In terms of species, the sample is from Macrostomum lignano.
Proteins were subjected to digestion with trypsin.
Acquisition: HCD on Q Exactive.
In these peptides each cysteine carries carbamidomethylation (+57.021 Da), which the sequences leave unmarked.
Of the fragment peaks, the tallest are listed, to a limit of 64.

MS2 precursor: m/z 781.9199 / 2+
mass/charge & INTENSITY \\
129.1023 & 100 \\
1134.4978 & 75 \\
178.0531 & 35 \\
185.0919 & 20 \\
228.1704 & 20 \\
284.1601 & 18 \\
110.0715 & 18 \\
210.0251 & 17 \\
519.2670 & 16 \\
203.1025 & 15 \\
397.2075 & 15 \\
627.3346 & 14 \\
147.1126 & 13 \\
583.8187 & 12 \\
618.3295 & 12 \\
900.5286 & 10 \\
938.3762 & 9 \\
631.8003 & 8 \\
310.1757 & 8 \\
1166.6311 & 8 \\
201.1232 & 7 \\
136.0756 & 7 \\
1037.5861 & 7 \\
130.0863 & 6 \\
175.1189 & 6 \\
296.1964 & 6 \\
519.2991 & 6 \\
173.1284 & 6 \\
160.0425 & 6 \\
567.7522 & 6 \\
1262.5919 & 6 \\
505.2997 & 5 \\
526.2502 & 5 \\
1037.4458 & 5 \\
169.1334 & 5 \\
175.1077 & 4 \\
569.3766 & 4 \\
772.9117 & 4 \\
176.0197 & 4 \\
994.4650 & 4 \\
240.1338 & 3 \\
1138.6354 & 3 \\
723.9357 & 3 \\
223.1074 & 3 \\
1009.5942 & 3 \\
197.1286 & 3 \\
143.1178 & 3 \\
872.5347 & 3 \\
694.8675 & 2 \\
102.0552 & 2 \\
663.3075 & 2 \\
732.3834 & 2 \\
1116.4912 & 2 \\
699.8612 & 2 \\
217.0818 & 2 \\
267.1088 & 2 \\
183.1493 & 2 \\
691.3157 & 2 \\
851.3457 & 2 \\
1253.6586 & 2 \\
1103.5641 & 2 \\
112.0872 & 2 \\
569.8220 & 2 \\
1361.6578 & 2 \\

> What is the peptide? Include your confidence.
VTIVRPYAHESYK [0.99]

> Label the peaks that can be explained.
147.1126 y1; 310.1757 y2; 397.2075 y3; 526.2502 y4; 663.3075 y5; 994.4650 y8; 732.3834 y12^2+; 201.1232 b2; 569.3766 b5; 900.5286 b8; 1037.5861 b9; 519.2991 b9^2+; 1166.6311 b10; 583.8187 b10^2+; 1253.6586 b11; 627.3346 b11^2+; 129.1023 y1-H2O; 130.0863 y1-NH3; 296.1964 b3-H2O; 618.3295 b11-H2O^2+; 699.8612 b12-H2O^2+; 173.1284 a2; 872.5347 a8; 1009.5942 a9; 1138.6354 a10; 772.9117 p-H2O^2+; 102.0552 imm(E); 110.0715 imm(H); 112.0872 imm(R-NH3); 136.0756 imm(Y)